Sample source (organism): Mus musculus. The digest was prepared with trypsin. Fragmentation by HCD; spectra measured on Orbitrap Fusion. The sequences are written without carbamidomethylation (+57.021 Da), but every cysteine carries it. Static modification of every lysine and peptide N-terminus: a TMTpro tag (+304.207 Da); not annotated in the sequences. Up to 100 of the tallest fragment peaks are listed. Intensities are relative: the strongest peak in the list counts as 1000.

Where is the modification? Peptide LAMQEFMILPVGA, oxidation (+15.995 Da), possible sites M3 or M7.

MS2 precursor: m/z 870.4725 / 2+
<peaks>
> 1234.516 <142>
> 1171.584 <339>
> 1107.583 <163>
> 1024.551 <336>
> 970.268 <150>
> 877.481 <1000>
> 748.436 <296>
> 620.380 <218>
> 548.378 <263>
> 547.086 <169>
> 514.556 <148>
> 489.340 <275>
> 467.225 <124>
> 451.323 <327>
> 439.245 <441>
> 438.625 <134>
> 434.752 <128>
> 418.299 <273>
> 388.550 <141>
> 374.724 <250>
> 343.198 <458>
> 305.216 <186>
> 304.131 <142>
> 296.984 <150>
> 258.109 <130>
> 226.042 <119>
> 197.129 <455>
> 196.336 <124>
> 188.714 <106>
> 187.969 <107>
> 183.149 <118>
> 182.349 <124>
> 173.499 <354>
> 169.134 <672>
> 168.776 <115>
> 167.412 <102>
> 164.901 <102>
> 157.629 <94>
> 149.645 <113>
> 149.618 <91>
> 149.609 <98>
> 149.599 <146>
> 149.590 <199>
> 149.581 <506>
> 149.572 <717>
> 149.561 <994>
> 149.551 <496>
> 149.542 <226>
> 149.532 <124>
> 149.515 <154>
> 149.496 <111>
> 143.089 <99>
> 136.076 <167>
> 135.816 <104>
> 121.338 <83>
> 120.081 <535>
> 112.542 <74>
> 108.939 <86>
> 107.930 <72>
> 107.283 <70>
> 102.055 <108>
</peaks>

The site that agrees with b4 at 748.436, b5 at 877.481 and b6 at 1024.551 is M7 and not M3. The peptide is LAMQEFM(+15.99)ILPVGA, with the modification on M7.

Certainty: confident
Peak identities: {"102.06": "E immonium", "120.08": "F immonium", "305.22": "cleaved tag", "343.20": "y4", "418.30": "b1", "489.34": "b2", "620.38": "b3", "748.44": "b4", "877.48": "b5", "1024.55": "b6", "1107.58": "b7-CH4SO", "1171.58": "b7"}